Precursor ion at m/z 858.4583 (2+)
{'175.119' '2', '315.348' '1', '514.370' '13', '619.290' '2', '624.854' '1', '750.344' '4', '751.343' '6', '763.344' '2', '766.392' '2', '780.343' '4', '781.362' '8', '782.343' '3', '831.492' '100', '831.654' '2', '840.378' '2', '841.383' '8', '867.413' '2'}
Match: MARQDVSPFGNIPKR - 0.40
Measured neutral mass: 1714.902 Da
Annotation:
y1 175.119
y7 831.492
b8-H2O 867.413

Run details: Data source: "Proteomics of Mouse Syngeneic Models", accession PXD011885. The sample analysed here came from Mus musculus. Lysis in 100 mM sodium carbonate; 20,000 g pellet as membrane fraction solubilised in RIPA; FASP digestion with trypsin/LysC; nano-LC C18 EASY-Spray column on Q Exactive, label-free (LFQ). Recorded for this sample: strain: LLCsr; tumor type: lung cancer; extract: membrane-enriched fraction. Proteins were digested with trypsin. Spectra were recorded on Q Exactive using HCD fragmentation.